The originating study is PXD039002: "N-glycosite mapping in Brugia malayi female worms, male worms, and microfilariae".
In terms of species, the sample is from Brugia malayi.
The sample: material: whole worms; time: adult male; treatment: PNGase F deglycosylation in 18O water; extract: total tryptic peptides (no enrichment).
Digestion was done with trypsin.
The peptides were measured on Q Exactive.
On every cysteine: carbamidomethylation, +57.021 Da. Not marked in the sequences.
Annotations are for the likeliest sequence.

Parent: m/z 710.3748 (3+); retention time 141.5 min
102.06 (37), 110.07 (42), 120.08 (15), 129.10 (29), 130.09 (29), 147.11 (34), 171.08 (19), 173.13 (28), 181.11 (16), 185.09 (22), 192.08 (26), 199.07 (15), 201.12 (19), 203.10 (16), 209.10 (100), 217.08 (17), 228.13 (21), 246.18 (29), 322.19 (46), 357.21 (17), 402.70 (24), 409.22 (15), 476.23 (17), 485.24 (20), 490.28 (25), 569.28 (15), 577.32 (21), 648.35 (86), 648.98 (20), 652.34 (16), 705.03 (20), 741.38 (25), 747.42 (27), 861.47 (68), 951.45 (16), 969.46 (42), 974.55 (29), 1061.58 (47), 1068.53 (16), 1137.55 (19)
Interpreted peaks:
147.11	y1 +K
246.18	y2 +V
577.32	y5 +TTE
648.35	y6 +A
747.42	y7 +V
861.47	y8 +N
974.55	y9 +L
1061.58	y10 +S
209.10	b2 +AH
322.19	b3 +L
409.22	b4 +S
652.34	b7 +VGS
969.46	b10 +TSE
485.24	b10++
1068.53	b11 +V
741.38	b15++
129.10	y1-H2O
130.09	y1-NH3
357.21	y3-H2O
490.28	b5-H2O
951.45	b10-H2O
476.23	b10-H2O++
1137.55	b12-H2O
569.28	b12-H2O++
181.11	a2
173.13	LS-CO internal
185.09	TT-H2O internal
199.07	SE-H2O internal
201.12	LS internal
203.10	TT internal
217.08	SE internal
228.13	LN internal
102.06	E immonium
110.07	H immonium
Interpretation: AHLSVGSTSEVSLNVATTEVK
Posterior probability: 99%
Close rivals: none in contention
Molecular formula: C90H153N25O34
Mass error: +0.7 ppm
Bonds covered: 13 of 20
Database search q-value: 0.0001
Order not shown by the fragments: A1-H2, V5-S7, T8-E10, T17-E19